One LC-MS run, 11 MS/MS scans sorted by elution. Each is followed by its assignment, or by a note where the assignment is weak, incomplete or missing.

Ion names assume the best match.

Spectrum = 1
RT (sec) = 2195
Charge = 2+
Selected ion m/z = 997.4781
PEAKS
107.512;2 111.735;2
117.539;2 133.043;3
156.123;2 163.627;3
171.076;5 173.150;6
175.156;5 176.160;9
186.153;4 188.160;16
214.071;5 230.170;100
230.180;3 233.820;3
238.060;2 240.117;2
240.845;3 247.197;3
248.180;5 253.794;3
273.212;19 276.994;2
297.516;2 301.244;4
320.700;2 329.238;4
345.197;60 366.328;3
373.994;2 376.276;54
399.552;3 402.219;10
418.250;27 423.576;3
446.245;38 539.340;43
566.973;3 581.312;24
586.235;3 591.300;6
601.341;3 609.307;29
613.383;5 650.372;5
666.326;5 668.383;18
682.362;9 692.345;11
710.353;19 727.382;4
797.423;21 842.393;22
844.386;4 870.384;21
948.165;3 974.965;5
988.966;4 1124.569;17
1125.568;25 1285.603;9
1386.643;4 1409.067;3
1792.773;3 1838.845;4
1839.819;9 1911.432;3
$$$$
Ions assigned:
ion	m/z
y1 +K[+229.1629]	376.276
y2 +Y	539.340
y3 +E	668.383
y4 +E	797.423
y7 +PTE	1124.569
b1 +[+229.1629]-D	345.197
b2 +T	446.245
b3 +Y	609.307
b4 +T	710.353
b5 +C[+57.0215]	870.384
y3-H2O	650.372
b3-H2O	591.300
b4-H2O	692.345
a2	418.250
a3	581.312
a4	682.362
a5	842.393
p-NH3²⁺	988.966
int(PTEEE)	586.235
Imm-C(cam)	133.043
intact tag	230.170
Best match: [+229.1629]-DTYTC[+57.0215]PTEEEYK[+229.1629]
Reliability: secure, 99%
Modified residues: a TMT 6/10/11-plex tag on the N-terminus, carbamidomethylation on C5 and a TMT 6/10/11-plex tag on K12
Explained intensity: 70%
Cleavages seen: 9 of 11
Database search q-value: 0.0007
From protein: Geranylgeranyl pyrophosphate synthase (Ggps1, Q9WTN0)
Stretches of unproven order: P6-E8

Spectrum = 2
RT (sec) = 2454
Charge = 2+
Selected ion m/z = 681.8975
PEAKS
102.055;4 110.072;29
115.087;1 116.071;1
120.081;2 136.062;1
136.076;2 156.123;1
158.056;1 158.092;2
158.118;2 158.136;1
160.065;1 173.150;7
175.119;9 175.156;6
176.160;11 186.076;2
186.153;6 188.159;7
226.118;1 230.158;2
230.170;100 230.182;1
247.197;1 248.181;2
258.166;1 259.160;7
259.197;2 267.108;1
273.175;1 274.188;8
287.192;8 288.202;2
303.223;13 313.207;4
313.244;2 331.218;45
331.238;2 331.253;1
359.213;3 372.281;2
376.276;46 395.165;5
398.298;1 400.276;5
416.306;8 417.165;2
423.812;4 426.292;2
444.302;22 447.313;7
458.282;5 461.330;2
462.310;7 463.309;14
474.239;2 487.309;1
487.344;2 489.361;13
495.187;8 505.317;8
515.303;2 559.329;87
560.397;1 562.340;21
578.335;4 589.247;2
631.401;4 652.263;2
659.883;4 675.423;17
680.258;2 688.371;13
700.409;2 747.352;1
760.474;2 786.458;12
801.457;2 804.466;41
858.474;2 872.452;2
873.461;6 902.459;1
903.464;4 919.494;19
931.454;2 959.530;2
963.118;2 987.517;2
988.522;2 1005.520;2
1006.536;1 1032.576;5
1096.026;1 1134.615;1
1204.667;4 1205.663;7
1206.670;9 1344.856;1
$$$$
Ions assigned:
ion	m/z
y1 +K[+229.1629]	376.276
y2 +E	505.317
y3 +G	562.340
y4 +I	675.423
y5 +E	804.466
y7 +VE	1032.576
b1 +[+229.1629]-T	331.218
b3 +VE	559.329
b4 +E	688.371
b5 +I	801.457
b6 +G	858.474
b7 +E	987.517
y2-H2O	487.309
y5-H2O	786.458
a1	303.223
a7	959.530
Imm-E	102.055
intact tag	230.170
Best match: [+229.1629]-TVEEIGEK[+229.1629]
Reliability: outside chance, 35%
Lower-ranked matches: [+229.1629]-TVEIEGEK[+229.1629], outside chance, 10%
Two adjacent residues could be the other way round.

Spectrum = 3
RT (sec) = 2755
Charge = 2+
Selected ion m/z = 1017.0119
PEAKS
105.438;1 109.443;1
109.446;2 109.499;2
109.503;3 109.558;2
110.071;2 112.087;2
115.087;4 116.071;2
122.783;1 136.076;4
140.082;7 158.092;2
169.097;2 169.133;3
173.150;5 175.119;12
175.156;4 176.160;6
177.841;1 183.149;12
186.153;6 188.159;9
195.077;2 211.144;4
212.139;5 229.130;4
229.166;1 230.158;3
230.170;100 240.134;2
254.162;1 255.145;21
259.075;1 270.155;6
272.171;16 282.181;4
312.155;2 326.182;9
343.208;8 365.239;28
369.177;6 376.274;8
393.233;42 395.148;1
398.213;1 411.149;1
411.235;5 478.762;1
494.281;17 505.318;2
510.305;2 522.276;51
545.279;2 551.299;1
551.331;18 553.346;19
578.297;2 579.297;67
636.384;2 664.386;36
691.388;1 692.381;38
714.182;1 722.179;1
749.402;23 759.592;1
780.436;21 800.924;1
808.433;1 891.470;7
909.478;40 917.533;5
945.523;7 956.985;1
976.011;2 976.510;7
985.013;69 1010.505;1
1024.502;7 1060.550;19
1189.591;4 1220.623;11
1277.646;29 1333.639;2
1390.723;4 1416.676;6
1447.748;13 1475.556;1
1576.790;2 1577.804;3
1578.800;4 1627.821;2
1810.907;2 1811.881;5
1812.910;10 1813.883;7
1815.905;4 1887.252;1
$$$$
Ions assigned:
ion	m/z
y1 +R	175.119
y2 +P	272.171
y3 +A	343.208
y5 +PI	553.346
b1 +[+229.1629]-Y	393.233
b2 +E	522.276
b3 +G	579.297
b4 +I	692.381
b5 +G	749.402
b7 +PV	945.523
b8 +D	1060.550
b9 +E	1189.591
b11 +SG	1333.639
y1-NH3	158.092
y2-H2O	254.162
y2-NH3	255.145
y3-NH3	326.182
y6-CH4SO	636.384
y8-CH4SO	780.436
y9-CH4SO	909.478
y10-CH4SO	1024.502
y12-CH4SO	1220.623
y13-CH4SO	1277.646
y14-CH4SO	1390.723
y15-CH4SO	1447.748
y16-CH4SO	1576.790
b12-CH4SO	1416.676
a1	365.239
a2	494.281
a3	551.299
a4	664.386
a7	917.533
p-CH4SO²⁺	985.013
int(AP)	169.097
int(PI-CO)	183.149
int(PI)	211.144
int(PIA)	282.181
int(PVD)	312.155
int(GPVD)	369.177
Imm-R-NH3	112.087
Imm-Y	136.076
intact tag	230.170
y16-CH4SO isotope	1577.804
y16-CH4SO 2nd isotope	1578.800
Best match: [+229.1629]-YEGIGPVDESGM[+15.9949]PIAPR
Reliability: secure, 99%
Modified residues: a TMT 6/10/11-plex tag on the N-terminus and oxidation on M12
Explained intensity: 81%
Cleavages seen: 13 of 16
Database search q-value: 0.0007
From protein: Vinexin (Sorbs3, Q9R1Z8)
Stretches of unproven order: P6-V7, S10-G11, P13-I14

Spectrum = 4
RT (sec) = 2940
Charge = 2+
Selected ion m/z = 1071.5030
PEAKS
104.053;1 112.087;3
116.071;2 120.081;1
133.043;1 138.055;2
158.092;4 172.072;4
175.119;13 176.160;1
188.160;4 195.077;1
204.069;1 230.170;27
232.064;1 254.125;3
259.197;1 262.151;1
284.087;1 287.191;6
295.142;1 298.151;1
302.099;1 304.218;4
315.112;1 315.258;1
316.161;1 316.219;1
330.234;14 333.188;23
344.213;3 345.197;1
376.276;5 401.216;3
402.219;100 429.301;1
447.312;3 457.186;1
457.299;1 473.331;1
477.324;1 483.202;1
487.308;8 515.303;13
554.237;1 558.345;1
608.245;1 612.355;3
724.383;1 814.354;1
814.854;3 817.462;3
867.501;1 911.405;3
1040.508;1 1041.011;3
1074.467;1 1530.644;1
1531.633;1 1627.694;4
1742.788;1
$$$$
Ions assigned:
ion	m/z
y1 +R	175.119
y3 +GT	333.188
y5 +C[+57.0215]D	608.245
y8 +GFV	911.405
y9 +Y	1074.467
y14	1530.644
y15 +P	1627.694
y15²⁺	814.354
b1 +[+229.1629]-G	287.191
b2 +D	402.219
b3 +I	515.303
b4 +P	612.355
y1-NH3	158.092
y3-NH3	316.161
a1	259.197
a3	487.308
int(PGC[+57.0215])	315.112
int(PGC[+57.0215]AA)	457.186
int(PPGC[+57.0215]A)	483.202
int(PPGC[+57.0215]AA)	554.237
Imm-R-NH3	112.087
Imm-F	120.081
Imm-C(cam)	133.043
intact tag	230.170
Best match: [+229.1629]-GDIPPGC[+57.0215]AAYGFVC[+57.0215]DGTR
Reliability: secure, 99%
Modified residues: a TMT 6/10/11-plex tag on the N-terminus, carbamidomethylation on C7 and carbamidomethylation on C14
Explained intensity: 73%
Cleavages seen: 9 of 17
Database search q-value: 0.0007
From protein: Host cell factor 1 (Hcfc1, Q61191)
Stretches of unproven order: P5-A9, G11-V13, C14-D15, G16-T17

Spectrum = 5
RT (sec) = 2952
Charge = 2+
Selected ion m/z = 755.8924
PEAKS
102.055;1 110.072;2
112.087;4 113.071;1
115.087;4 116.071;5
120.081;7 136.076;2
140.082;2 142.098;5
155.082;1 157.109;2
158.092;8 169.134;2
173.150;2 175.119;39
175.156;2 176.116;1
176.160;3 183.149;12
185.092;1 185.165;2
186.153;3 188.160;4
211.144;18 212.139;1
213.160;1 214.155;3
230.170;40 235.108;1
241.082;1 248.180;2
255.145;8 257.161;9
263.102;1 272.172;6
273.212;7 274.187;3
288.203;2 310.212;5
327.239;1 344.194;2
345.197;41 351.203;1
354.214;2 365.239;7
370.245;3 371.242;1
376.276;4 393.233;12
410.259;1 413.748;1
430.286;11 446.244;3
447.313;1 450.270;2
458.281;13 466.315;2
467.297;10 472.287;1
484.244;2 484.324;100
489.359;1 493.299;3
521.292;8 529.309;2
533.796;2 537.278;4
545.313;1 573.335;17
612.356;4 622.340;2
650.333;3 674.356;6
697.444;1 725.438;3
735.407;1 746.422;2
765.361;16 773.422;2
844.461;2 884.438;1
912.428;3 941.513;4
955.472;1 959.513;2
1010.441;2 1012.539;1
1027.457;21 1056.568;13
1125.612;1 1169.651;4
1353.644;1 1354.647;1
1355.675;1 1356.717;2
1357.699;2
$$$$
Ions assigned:
ion	m/z
y1 +R	175.119
y2 +V	274.187
y4 +PL	484.324
y6 +FD	746.422
b1 +[+229.1629]-Y	393.233
b2 +Q	521.292
b3 +E	650.333
b4 +D	765.361
b5 +F	912.428
b6 +D	1027.457
y1-H2O	157.109
y1-NH3	158.092
y2-NH3	257.161
y3-NH3	370.245
y4-H2O	466.315
y4-NH3	467.297
a1	365.239
a2	493.299
a3	622.340
a5	884.438
int(PL-CO)	183.149
int(LV-CO)	185.165
int(PL)	211.144
int(LV)	213.160
int(DF-CO)	235.108
int(DF)	263.102
int(PLV)	310.212
Imm-E	102.055
Imm-R-NH3	112.087
Imm-F	120.081
Imm-Y	136.076
intact tag	230.170
Best match: [+229.1629]-YQEDFDPLVR
Reliability: secure, 99%
Modified residues: a TMT 6/10/11-plex tag on the N-terminus
Explained intensity: 60%
Cleavages seen: 8 of 9
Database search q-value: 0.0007
From protein: Queuine tRNA-ribosyltransferase accessory subunit 2 (Qtrt2, B8ZXI1)
Stretches of unproven order: P7-L8

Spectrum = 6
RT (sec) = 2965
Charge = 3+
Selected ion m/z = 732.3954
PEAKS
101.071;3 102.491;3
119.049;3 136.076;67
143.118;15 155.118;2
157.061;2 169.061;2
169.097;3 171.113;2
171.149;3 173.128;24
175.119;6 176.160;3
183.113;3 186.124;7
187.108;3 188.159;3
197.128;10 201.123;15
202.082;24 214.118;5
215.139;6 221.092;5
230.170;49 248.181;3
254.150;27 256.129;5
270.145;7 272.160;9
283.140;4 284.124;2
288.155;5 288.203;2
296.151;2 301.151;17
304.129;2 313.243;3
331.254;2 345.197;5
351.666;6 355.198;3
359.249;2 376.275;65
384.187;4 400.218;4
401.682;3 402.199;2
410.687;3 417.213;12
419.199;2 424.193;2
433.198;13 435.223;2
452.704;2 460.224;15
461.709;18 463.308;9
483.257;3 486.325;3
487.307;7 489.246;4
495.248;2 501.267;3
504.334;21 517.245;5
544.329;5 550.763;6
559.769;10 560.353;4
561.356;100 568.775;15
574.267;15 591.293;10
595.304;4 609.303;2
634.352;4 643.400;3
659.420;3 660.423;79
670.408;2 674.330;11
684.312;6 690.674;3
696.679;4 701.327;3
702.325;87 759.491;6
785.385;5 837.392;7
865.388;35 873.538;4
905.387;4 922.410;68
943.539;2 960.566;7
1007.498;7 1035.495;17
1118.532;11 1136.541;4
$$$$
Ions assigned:
ion	m/z
y1 +K[+229.1629]	376.275
y2 +Q	504.334
y3 +G	561.356
y4 +V	660.423
y5 +V	759.491
y6 +N	873.538
y7 +S	960.566
b1 +[+229.1629]-D	345.197
b2 +D	460.224
b3 +G	517.245
b4 +G	574.267
b5 +Q	702.325
b6 +Y	865.388
b7 +G	922.410
b8 +I	1035.495
b9 +T	1136.541
y1-NH3	359.249
y2-H2O	486.325
y2-NH3	487.307
y3-NH3	544.329
y4-NH3	643.400
y7-NH3	943.539
b5-H2O	684.312
b7-NH3	905.387
b9-H2O	1118.532
a3	489.246
a5	674.330
a6	837.392
a8	1007.498
int(GI-CO)	143.118
int(VS-H2O)	169.097
int(GI)	171.113
int(TV-CO)	173.128
int(TV-H2O)	183.113
int(NV-CO)	186.124
int(VS)	187.108
int(IT-H2O)	197.128
int(TV)	201.123
int(SN)	202.082
int(NV)	214.118
int(IT)	215.139
int(YG)	221.092
int(GIT-H2O)	254.150
int(TVS-H2O)	270.145
int(GIT)	272.160
int(VSN-H2O)	283.140
int(TVS)	288.155
int(VSN)	301.151
int(VSNV)	400.218
int(TVSN)	402.199
int(YGIT)	435.223
Imm-Q	101.071
Imm-Y	136.076
intact tag	230.170
Best match: [+229.1629]-DDGGQYGITVSNVVGQK[+229.1629]
Reliability: secure, 99%
Modified residues: a TMT 6/10/11-plex tag on the N-terminus and a TMT 6/10/11-plex tag on K17
Explained intensity: 82%
Cleavages seen: 16 of 16
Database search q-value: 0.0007
Stretches of unproven order: none

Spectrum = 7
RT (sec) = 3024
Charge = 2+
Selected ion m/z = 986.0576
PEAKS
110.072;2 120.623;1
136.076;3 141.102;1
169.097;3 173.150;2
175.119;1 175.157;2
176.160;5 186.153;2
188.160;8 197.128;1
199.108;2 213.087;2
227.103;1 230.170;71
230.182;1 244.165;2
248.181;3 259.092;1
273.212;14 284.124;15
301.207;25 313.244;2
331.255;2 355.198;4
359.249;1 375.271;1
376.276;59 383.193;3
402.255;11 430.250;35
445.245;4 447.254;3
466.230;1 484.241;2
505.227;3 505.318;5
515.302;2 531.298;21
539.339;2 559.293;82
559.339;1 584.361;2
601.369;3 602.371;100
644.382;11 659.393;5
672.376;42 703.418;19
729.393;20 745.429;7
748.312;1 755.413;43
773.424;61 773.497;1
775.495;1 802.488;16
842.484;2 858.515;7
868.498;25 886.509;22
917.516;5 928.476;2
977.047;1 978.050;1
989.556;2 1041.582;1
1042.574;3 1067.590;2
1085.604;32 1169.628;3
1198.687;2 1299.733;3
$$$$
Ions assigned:
ion	m/z
y1 +K[+229.1629]	376.276
y2 +E	505.318
y3 +P	602.371
y4 +T	703.418
y5 +V	802.488
y6 +D	917.516
y8 +PA	1085.604
y9 +I	1198.687
y10 +T	1299.733
b1 +[+229.1629]-A	301.207
b2 +E	430.250
b3 +E	559.293
b4 +I	672.376
b5 +T	773.424
b6 +I	886.509
b9 +PAD	1169.628
y1-NH3	359.249
y3-H2O	584.361
y8-H2O	1067.590
b5-H2O	755.413
b6-H2O	868.498
a1	273.212
a2	402.255
a3	531.298
a4	644.382
a5	745.429
a6	858.515
p-H2O²⁺	977.047
int(PA-CO)	141.102
int(PA)	169.097
int(TP)	199.108
int(PE)	227.103
int(EE)	259.092
int(PAD)	284.124
int(PADV)	383.193
int(PADVT)	484.241
intact tag	230.170
Best match: [+229.1629]-AEEITIPADVTPEK[+229.1629]
Reliability: secure, 99%
Modified residues: a TMT 6/10/11-plex tag on the N-terminus and a TMT 6/10/11-plex tag on K14
Explained intensity: 88%
Cleavages seen: 12 of 13
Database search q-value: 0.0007
From protein: Mitochondrial Rho GTPase 2 (Rhot2, Q8JZN7)
Stretches of unproven order: P7-A8

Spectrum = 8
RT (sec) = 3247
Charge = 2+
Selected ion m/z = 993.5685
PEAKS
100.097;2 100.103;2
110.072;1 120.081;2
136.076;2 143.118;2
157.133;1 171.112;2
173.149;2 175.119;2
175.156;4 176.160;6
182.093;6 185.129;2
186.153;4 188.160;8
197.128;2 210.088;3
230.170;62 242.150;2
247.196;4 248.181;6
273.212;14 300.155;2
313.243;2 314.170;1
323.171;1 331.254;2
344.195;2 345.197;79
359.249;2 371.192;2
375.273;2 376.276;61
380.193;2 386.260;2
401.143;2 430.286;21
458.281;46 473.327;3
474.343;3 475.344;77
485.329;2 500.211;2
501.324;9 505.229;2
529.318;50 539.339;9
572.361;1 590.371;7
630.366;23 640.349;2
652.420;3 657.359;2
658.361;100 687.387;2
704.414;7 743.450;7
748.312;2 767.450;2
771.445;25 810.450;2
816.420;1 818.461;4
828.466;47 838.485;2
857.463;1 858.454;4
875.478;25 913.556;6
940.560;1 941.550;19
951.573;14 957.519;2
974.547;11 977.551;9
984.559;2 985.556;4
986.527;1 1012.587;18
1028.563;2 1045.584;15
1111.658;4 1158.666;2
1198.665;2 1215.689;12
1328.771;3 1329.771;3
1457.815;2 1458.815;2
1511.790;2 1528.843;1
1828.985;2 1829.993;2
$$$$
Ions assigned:
ion	m/z
y1 +K[+229.1629]	376.276
y2 +V	475.344
y3 +D	590.371
y4 +N	704.414
y5 +N	818.461
y6 +G	875.478
y7 +V	974.547
y8 +A	1045.584
y9 +I	1158.666
y10 +G	1215.689
y11 +I	1328.771
y12 +E	1457.815
y13 +A	1528.843
b1 +[+229.1629]-D	345.197
b2 +L	458.281
b3 +A	529.318
b4 +E	658.361
b5 +I	771.445
b6 +G	828.466
b7 +I	941.550
b8 +A	1012.587
b9 +V	1111.658
b13	1511.790
y1-NH3	359.249
y3-H2O	572.361
y4-NH3	687.387
y6-H2O	857.463
y6-NH3	858.454
y7-NH3	957.519
y8-NH3	1028.563
y10-NH3	1198.665
b4-H2O	640.349
b6-H2O	810.450
a2	430.286
a3	501.324
a4	630.366
a5	743.450
a7	913.556
p-H2O²⁺	984.559
int(IG-CO)	143.118
int(LA-CO)	157.133
int(IG)	171.112
int(LA)	185.129
int(GIA)	242.150
int(EIG)	300.155
int(LAE)	314.170
int(AEIG)	371.192
int(GNND)	401.143
intact tag	230.170
y11 isotope	1329.771
y12 isotope	1458.815
Best match: [+229.1629]-DLAEIGIAVGNNDVK[+229.1629]
Reliability: secure, 99%
Modified residues: a TMT 6/10/11-plex tag on the N-terminus and a TMT 6/10/11-plex tag on K15
Explained intensity: 84%
Cleavages seen: 14 of 14
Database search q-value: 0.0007
From protein: Kinesin-1 heavy chain (Kif5b, Q61768)
Stretches of unproven order: none

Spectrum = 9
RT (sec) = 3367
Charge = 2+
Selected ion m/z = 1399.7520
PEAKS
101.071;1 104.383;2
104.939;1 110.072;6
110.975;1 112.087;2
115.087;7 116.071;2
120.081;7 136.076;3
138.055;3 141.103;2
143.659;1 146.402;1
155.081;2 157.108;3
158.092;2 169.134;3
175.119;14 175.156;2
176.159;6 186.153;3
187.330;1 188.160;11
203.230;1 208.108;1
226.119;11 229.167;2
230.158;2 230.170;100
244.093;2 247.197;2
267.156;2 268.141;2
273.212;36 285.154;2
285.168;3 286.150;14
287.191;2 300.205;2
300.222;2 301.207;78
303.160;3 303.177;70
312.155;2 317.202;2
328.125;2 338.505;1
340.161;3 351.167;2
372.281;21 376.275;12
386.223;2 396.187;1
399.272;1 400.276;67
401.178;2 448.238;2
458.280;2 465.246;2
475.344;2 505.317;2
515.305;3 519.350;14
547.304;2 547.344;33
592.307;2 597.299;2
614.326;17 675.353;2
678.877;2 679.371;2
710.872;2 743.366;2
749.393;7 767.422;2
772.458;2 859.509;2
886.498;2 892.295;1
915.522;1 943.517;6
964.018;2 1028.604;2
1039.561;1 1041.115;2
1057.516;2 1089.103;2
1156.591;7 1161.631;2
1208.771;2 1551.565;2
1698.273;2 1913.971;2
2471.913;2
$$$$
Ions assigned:
ion	m/z
y1 +R	175.119
y2 +Q	303.177
y5 +PVD	614.326
y6 +E	743.366
y10	1156.591
b1 +[+229.1629]-A	301.207
b2 +V	400.276
b3 +F	547.344
b5 +PQ	772.458
b6 +N	886.498
b7 +G	943.517
y1-H2O	157.108
y1-NH3	158.092
y2-H2O	285.168
y2-NH3	286.150
y3-NH3	401.178
y5-NH3	597.299
a1	273.212
a2	372.281
a3	519.350
a7	915.522
int(PQ)	226.119
int(DQ)	244.093
int(NGL)	285.154
int(PVD)	312.155
int(PQN)	340.161
Imm-Q	101.071
Imm-R-NH3	112.087
Imm-F	120.081
intact tag	230.170
Best match: [+229.1629]-AVFPQNGLVVSSVDVQSVEPVDQR
Reliability: secure, 99%
Modified residues: a TMT 6/10/11-plex tag on the N-terminus
Explained intensity: 77%
Cleavages seen: 11 of 23
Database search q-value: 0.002
From protein: Major vault protein (Mvp, Q9EQK5)
Stretches of unproven order: P4-Q5, L8-D14, V15-V18, P20-D22

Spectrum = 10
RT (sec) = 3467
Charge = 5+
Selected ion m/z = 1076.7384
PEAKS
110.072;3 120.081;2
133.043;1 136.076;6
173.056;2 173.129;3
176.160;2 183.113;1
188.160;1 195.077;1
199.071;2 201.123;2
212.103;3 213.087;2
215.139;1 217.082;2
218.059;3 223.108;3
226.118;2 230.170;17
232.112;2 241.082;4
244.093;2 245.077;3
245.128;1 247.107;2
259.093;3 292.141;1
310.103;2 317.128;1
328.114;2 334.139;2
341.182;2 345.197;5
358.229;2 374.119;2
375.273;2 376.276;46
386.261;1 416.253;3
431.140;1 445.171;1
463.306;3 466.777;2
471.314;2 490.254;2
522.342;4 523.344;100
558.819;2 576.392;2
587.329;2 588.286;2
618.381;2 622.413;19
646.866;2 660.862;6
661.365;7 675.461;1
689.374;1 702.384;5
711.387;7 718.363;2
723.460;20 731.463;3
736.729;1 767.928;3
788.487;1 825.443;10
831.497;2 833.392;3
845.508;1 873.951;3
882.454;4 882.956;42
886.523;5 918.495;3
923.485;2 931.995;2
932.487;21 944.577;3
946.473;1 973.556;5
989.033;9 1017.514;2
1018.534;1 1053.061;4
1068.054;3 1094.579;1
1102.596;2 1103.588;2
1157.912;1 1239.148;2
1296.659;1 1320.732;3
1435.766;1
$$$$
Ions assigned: nothing assigned
Best match: no reliable match

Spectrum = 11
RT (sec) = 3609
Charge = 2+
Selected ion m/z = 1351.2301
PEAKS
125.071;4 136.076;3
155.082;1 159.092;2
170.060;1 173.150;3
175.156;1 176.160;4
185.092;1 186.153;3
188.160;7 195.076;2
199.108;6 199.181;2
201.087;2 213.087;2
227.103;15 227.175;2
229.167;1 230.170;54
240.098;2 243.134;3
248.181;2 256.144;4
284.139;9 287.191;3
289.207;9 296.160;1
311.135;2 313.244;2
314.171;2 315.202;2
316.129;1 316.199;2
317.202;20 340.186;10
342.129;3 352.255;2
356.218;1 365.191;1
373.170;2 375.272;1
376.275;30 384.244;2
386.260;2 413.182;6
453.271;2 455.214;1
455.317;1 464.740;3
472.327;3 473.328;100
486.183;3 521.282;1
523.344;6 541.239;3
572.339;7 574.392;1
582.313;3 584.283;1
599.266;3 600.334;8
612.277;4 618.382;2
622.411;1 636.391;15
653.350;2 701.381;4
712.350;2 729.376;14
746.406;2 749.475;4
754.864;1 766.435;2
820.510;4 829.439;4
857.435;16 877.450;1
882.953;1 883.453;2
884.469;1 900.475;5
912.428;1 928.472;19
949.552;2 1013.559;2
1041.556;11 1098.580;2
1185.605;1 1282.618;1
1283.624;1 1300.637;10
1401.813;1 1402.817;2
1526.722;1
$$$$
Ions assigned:
ion	m/z
y1 +K[+229.1629]	376.275
y2 +P	473.328
y3 +Y	636.391
y4 +L	749.475
y5 +A	820.510
y6 +E	949.552
y10	1401.813
b1 +[+229.1629]-S	317.202
b3 +PW	600.334
b4 +E	729.376
b5 +Q	857.435
b6 +A	928.472
b7 +I	1041.556
b8 +G	1098.580
b9 +S	1185.605
b10 +D	1300.637
b12 +PE	1526.722
y2-H2O	455.317
y3-H2O	618.382
b10-H2O	1282.618
a1	289.207
a2	386.260
a3	572.339
a4	701.381
a5	829.439
a6	900.475
a7	1013.559
int(DP-CO)	185.092
int(PE-CO)	199.108
int(LL-CO)	199.181
int(EA)	201.087
int(DP)	213.087
int(PE)	227.103
int(LL)	227.175
int(EL)	243.134
int(PW-CO)	256.144
int(PW)	284.139
int(LEA-H2O)	296.160
int(LEA)	314.171
int(WE)	316.129
int(PEL)	340.186
int(DPE)	342.129
int(ELL)	356.218
int(IGSD)	373.170
int(PWE)	413.182
int(PELL)	453.271
int(DPEL)	455.214
int(PWEQ)	541.239
int(PELLE)	582.313
int(PWEQA)	612.277
int(PELLEA)	653.350
Imm-Y	136.076
Imm-W	159.092
intact tag	230.170
b10-H2O isotope	1283.624
y10 isotope	1402.817
Best match: [+229.1629]-SPWEQAIGSDPELLEALYPK[+229.1629]
Reliability: secure, 99%
Modified residues: a TMT 6/10/11-plex tag on the N-terminus and a TMT 6/10/11-plex tag on K20
Explained intensity: 84%
Cleavages seen: 16 of 19
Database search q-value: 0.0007
From protein: Myozenin-2 (Myoz2, Q9JJW5)
Stretches of unproven order: P2-W3, P11-E12

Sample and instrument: Material from Mus musculus was analysed. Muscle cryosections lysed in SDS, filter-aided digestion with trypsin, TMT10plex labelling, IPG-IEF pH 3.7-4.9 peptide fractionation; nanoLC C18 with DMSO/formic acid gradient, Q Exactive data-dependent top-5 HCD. Conditions of this sample: strain: C57BL/6 background; material: tibialis anterior muscle; health: mixed: healthy and Duchenne muscular dystrophy models; time: 16 weeks of age; multiplexed genotypes: wild type, mdx, mdx52 (3 mice each); fraction: IEF fraction 17. Digested with trypsin. MS instrument: Q Exactive | fragmentation: HCD.